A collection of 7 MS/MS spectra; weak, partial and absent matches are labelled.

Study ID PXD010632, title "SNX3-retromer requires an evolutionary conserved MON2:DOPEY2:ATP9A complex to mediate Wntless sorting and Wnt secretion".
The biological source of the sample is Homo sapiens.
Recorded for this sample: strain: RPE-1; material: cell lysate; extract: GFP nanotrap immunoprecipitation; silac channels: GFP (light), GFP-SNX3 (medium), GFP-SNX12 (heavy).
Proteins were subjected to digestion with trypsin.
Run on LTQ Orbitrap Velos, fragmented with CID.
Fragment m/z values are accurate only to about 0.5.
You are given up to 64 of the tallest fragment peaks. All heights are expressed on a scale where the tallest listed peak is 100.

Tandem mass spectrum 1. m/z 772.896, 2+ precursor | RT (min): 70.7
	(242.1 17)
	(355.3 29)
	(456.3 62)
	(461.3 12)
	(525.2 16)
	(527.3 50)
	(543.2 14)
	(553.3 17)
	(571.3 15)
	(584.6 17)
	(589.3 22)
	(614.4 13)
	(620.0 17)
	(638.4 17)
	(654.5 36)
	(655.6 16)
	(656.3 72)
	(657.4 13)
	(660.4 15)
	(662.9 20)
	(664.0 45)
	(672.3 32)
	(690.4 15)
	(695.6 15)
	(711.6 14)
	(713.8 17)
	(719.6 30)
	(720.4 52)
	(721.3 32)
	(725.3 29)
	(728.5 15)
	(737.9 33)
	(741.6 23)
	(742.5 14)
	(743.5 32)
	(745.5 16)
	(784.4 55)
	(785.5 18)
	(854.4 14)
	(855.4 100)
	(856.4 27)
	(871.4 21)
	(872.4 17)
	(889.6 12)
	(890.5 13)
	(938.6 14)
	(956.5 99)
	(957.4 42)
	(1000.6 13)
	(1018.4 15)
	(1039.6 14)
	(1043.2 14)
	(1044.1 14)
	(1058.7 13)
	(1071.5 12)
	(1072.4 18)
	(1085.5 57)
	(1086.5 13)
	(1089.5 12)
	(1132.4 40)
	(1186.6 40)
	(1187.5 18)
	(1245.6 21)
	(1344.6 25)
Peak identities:
y2: 242.1
y3: 355.3
y4: 456.3
y5: 527.3
y10²⁺: 543.2
b6-H2O: 571.3
b6: 589.3
y6-H2O: 638.4
y6: 656.3
y6 13C: 657.4
b7-H2O: 672.3
b7: 690.4
y7: 784.4
y7 13C: 785.5
y8: 855.4
y8 13C: 856.4
b9-H2O: 871.4
y9: 956.5
y9 13C: 957.4
b10: 1018.4
b11-H2O: 1071.5
b11-NH3: 1072.4
y10: 1085.5
y10 13C: 1086.5
b11: 1089.5
y11: 1186.6
y11 13C: 1187.5
y13: 1344.6
Peptide call: SISATETAQEATLGR(+10.01)
Confidence in the match: 99%
Next best: none found
PTMs: a heavy SILAC label on R15; Monoisotopic mass: 1543.7717 Da; Cleavages seen: 11 of 14; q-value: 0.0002; Protein match: Telomerase protein component 1 (TEP1, Q99973); Measured neutral mass: 1543.777 Da

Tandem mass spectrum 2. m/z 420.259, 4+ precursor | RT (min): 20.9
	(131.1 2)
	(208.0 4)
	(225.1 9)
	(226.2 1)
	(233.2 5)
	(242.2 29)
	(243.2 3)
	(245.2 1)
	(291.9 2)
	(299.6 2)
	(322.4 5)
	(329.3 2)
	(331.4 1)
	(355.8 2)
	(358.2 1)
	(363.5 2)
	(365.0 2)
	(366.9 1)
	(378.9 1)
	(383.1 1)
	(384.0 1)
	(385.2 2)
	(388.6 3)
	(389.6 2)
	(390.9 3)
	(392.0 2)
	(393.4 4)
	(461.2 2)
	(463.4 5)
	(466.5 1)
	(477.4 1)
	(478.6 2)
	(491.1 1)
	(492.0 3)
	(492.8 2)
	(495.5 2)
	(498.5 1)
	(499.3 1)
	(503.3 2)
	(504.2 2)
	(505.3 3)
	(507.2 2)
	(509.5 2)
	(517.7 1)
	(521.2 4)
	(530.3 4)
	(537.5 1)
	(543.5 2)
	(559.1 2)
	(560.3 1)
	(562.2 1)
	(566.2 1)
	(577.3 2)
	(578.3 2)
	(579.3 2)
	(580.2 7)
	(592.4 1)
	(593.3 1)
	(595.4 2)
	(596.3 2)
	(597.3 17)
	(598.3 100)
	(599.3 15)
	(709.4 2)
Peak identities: -
Peptide call: unknown
Measured neutral mass: 1677.007 Da

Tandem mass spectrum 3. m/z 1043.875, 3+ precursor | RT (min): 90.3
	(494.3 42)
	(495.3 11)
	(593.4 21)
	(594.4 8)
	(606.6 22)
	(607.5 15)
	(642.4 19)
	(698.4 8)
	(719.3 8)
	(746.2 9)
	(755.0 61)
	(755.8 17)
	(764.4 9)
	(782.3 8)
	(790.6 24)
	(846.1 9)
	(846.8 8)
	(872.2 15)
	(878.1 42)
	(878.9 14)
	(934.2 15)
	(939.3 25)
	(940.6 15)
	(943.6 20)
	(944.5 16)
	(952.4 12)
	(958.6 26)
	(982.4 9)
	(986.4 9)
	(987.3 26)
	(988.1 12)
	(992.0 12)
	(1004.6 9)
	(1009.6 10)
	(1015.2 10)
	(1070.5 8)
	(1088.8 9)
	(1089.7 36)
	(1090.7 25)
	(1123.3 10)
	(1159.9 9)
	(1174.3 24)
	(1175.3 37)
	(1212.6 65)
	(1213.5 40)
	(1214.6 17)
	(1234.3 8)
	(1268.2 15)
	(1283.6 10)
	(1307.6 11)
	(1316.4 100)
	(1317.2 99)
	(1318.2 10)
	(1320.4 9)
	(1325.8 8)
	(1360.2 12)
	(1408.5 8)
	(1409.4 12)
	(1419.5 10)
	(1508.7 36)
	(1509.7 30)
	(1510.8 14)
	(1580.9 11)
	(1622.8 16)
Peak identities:
y4: 494.3
y4 13C: 495.3
y5: 593.4
y5 13C: 594.4
y12²⁺: 642.4
y14²⁺: 755.0
y22³⁺ or b9-H2O: 764.4
b9: 782.3
y15²⁺: 790.6
y26³⁺: 878.1
y28³⁺: 939.3
y8: 943.6
b11: 952.4
y30³⁺: 987.3
y21²⁺: 1089.7
y11: 1212.6
y11 13C: 1213.5
y12: 1283.6
y26²⁺: 1316.4
y14: 1508.7
y14 13C: 1509.7
Peptide call: VASGPSPGEGISPQSAQAPQAPGDNHVVPVLR(+10.01)
Confidence in the match: 90%
Next best: none found
PTMs: a heavy SILAC label on R32; Monoisotopic mass: 3128.5878 Da; Cleavages seen: 12 of 31; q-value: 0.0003; Protein match: Major vault protein (MVP, Q14764); Measured neutral mass: 3128.603 Da

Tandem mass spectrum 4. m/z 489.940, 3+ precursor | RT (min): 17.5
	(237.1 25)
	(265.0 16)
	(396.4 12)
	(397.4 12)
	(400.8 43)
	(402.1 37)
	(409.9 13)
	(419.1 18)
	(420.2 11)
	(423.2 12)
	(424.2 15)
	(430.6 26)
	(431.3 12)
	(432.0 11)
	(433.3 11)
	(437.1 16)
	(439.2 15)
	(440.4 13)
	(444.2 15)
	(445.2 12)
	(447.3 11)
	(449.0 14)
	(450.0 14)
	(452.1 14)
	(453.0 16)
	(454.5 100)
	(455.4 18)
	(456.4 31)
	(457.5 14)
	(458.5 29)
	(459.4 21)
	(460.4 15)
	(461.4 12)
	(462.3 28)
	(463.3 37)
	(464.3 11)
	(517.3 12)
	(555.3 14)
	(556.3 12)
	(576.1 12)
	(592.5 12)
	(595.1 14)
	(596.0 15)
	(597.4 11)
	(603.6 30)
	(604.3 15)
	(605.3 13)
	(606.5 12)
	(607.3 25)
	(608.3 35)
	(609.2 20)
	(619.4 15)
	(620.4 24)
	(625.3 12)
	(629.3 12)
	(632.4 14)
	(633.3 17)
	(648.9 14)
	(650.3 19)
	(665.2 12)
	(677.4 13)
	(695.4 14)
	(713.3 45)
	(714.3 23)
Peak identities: -
Peptide call: unidentified
Measured neutral mass: 1466.798 Da

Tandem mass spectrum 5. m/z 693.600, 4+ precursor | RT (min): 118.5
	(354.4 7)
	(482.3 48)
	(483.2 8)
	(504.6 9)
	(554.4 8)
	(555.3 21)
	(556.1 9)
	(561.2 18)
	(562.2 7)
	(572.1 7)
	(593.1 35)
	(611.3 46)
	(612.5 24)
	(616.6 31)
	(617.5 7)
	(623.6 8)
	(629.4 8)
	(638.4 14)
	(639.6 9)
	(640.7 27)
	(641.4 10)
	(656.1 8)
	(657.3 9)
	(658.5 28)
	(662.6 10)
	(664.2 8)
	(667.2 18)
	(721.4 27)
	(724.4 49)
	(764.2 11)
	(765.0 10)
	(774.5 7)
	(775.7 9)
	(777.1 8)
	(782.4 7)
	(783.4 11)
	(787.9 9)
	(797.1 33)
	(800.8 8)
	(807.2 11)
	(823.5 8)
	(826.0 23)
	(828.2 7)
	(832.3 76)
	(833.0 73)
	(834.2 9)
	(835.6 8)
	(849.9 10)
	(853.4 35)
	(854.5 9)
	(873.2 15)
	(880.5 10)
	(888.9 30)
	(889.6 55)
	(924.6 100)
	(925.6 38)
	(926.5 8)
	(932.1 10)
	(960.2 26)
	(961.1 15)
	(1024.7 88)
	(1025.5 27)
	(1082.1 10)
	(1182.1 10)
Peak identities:
y4: 354.4
y6: 482.3
y6 13C: 483.2
b16³⁺: 593.1
y7: 611.3
y7 13C: 612.5
b20³⁺: 721.4
y8: 724.4
b22³⁺: 783.4
b14-H2O²⁺: 787.9
b14²⁺: 797.1
b15-H2O²⁺: 823.5
b24³⁺: 826.0
b15²⁺: 832.3
y9: 853.4
y9 13C: 854.5
b16²⁺: 888.9
y10 or b17²⁺: 924.6
b18²⁺: 960.2
b19²⁺: 1024.7
Peptide call: NK(+8.01)SEDSTK(+8.01)DDIDLDALAAEIEGAGAAK(+8.01)
Confidence in the match: 90%
Next best: none found
PTMs: a heavy SILAC label on K2, a heavy SILAC label on K8 and a heavy SILAC label on K27; Monoisotopic mass: 2770.3571 Da; Cleavages seen: 10 of 26; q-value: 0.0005; Protein match: Eukaryotic translation initiation factor 5B (EIF5B, O60841); Measured neutral mass: 2770.371 Da

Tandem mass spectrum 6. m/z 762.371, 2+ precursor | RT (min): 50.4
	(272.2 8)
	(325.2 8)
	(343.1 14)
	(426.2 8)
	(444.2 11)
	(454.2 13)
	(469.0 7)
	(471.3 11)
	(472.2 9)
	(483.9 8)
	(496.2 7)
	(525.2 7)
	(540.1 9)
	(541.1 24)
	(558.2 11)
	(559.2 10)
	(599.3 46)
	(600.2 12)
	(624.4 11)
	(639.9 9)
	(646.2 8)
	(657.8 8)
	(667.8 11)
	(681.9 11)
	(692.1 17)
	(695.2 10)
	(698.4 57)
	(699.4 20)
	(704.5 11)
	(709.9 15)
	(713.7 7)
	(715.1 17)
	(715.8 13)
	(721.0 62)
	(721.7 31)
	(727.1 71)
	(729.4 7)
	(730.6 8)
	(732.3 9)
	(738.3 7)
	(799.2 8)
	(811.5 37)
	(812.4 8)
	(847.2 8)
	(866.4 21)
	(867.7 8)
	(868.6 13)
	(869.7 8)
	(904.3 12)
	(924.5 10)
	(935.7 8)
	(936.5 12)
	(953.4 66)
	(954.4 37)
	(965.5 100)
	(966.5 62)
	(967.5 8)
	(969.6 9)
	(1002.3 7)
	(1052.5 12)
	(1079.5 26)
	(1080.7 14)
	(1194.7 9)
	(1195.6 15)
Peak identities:
y2: 272.2
b4-H2O: 426.2
b4: 444.2
y4-NH3: 454.2
y4: 471.3
b5-H2O: 540.1
b5-NH3: 541.1
b5: 558.2
y5: 599.3
y5 13C: 600.2
y13²⁺: 681.9
b7-NH3: 695.2
y6: 698.4
y6 13C: 699.4
y7: 811.5
y7 13C: 812.4
y8: 868.6
y8 13C: 869.7
b9: 924.5
y9: 965.5
y9 13C: 966.5
b10: 1052.5
y10: 1079.5
y10 13C: 1080.7
y11: 1194.7
Peptide call: C(+57.02)PADNPGLVQAQPR with an M+1 precursor
Confidence in the match: 50%
Next best: C(+57.02)PADNPGLVQAQ(+0.98)PR (confidence 30%)
Measured neutral mass: 1522.727 Da (M+1 peak)

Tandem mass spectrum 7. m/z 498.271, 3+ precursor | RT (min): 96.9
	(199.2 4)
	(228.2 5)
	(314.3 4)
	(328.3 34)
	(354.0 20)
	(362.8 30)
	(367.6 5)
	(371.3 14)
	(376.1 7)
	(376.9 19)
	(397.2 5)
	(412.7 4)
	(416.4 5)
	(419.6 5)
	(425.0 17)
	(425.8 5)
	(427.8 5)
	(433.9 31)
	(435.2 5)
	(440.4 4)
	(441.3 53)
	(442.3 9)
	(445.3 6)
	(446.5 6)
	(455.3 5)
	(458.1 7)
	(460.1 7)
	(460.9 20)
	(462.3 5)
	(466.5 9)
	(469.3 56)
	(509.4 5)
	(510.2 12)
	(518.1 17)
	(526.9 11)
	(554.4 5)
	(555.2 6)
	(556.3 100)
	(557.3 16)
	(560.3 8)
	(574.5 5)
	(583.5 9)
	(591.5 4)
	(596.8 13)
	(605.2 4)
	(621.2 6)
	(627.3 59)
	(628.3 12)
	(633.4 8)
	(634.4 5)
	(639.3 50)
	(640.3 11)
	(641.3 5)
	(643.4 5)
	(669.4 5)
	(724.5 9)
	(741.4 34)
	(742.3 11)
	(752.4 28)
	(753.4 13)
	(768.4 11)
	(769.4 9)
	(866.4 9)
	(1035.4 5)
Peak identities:
y5²⁺: 314.3
y2: 328.3
y6²⁺: 371.3
b6²⁺: 376.9
y7²⁺: 427.8
b7²⁺: 433.9
y3: 441.3
y3 13C: 442.3
b8²⁺: 469.3
b4: 510.2
b9²⁺: 526.9
y4: 556.3
y4 13C: 557.3
b10²⁺: 583.5
y5: 627.3
y5 13C: 628.3
b5: 639.3
b5 13C: 640.3
y6: 741.4
y6 13C: 742.3
b6: 752.4
b6 13C: 753.4
b7: 866.4
Peptide call: AR(+6.02)FEELNADLFR(+6.02)
Confidence in the match: 99%
Next best: none found
PTMs: a heavy SILAC label on R2 and a heavy SILAC label on R12; Monoisotopic mass: 1491.7873 Da; Cleavages seen: 7 of 11; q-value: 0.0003; Measured neutral mass: 1491.791 Da